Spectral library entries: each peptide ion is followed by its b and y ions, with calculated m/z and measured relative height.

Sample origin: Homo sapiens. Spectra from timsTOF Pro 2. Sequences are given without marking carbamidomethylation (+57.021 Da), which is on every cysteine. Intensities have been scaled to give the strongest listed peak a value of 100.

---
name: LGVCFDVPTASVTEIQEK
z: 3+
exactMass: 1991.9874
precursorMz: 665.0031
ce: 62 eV
mz: [171.113, 270.181, 276.155, 404.214, 430.212, 517.298, 577.280, 646.341, 692.307, 747.388, 791.376, 846.457, 862.414, 888.428, 933.489, 989.476, 1004.526, 1105.573]
rel_int: [30, 30, 24, 39, 33, 77, 36, 21, 20, 100, 21, 5, 38, 26, 13, 28, 23, 23]
label: ["b2", "b3", "y2", "y3", "b4", "y4", "b5", "y5", "b6", "y6", "b7", "y7", "y15²⁺", "b8", "y8", "b9", "y9", "y10"]

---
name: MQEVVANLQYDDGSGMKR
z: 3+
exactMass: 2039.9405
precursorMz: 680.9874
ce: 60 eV
mz: [175.119, 260.106, 389.149, 488.217, 587.286, 635.329, 658.323, 750.356, 865.383, 1028.447, 1156.505, 1269.589, 1454.669]
rel_int: [88, 56, 73, 65, 70, 38, 20, 100, 52, 62, 27, 47, 9]
label: ["y1", "b2", "b3", "b4", "b5", "y6", "b6", "y7", "y8", "y9", "y10", "y11", "y13"]

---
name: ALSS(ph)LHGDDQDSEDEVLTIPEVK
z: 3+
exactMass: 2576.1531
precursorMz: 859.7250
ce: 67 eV
mz: [185.128, 246.181, 272.160, 375.224, 439.159, 472.277, 514.305, 585.361, 686.408, 689.302, 718.272, 775.786, 799.492, 840.307, 898.561, 1027.603, 1142.630, 1153.507, 1271.673, 1306.495, 1435.537, 1550.564, 1679.607, 1778.675]
rel_int: [19, 56, 29, 14, 16, 100, 15, 19, 37, 7, 9, 15, 69, 16, 30, 22, 12, 5, 15, 14, 9, 9, 6, 5]
label: ["b2", "y2", "b3", "y3", "b4", "y4", "y9²⁺", "y5", "y6", "b6", "b13²⁺", "b14²⁺", "y7", "b15²⁺", "y8", "y9", "y10", "y20²⁺", "y11", "b12", "b13", "b14", "b15", "b16"]

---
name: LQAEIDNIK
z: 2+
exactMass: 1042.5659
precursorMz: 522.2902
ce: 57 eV
mz: [242.150, 260.197, 313.187, 374.240, 442.230, 489.267, 555.314, 602.351, 731.393, 802.430]
rel_int: [65, 27, 35, 48, 100, 98, 29, 58, 44, 40]
label: ["b2", "y2", "b3", "y3", "b4", "y4", "b5", "y5", "y6", "y7"]

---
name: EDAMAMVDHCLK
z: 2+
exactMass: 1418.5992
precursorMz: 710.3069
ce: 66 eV
mz: [245.077, 260.197, 316.114, 420.228, 447.154, 518.192, 557.286, 649.232, 672.313, 771.382, 902.422, 973.459, 1000.386, 1104.500, 1160.417, 1175.537, 1290.564]
rel_int: [100, 1, 85, 47, 12, 5, 79, 11, 53, 60, 49, 82, 5, 12, 9, 7, 3]
label: ["b2", "y2", "b3", "y3", "b4", "b5", "y4", "b6", "y5", "y6", "y7", "y8", "b9", "y9", "b10", "y10", "y11"]